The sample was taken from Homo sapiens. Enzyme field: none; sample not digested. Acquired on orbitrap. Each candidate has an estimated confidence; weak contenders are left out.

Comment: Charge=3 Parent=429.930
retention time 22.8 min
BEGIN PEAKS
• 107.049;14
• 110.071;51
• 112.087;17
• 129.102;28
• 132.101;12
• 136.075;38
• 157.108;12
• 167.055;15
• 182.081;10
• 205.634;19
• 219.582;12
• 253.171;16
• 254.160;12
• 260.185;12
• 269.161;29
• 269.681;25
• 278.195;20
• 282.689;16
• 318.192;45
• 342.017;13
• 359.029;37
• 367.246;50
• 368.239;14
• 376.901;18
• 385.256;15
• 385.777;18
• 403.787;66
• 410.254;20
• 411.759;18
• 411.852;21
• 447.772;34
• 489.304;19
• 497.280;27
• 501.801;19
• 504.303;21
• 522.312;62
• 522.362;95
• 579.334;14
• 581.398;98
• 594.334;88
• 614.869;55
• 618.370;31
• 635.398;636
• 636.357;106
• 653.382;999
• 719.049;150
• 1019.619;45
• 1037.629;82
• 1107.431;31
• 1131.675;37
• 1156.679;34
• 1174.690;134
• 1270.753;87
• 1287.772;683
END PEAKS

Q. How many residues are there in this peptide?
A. It has 10 residues.

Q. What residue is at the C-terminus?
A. L/I = leucine or isoleucine.

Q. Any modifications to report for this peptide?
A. No, none.

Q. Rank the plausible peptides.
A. RPRKDPLRHL (confident, 98%)

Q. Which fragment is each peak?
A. 132.101 y_1; 269.161 y_2; 635.398 y_5; 1131.675 y_9; 254.160 b_2; 205.634 b_3 2+; 269.681 b_4 2+; 653.382 b_5; 1019.619 b_8; 1156.679 b_9; 618.370 y_5-NH3; 636.357 b_5-NH3; 318.192 b_5-H2O 2+; 501.801 b_8-NH3 2+; 1287.772 prec; 367.246 internal PLR; 497.280 internal PRKD; 504.303 internal PLRH; 594.334 internal PRKDP; 110.071 imm H; 112.087 imm R-NH3

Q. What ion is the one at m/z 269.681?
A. The m/z 269.681 peak is b_4 2+, meaning the first 4 residues (RPRK), charge 2+.

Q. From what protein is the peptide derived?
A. Zinc phosphodiesterase ELAC protein 2 (ELAC2, Q9BQ52), residues 31 to 40.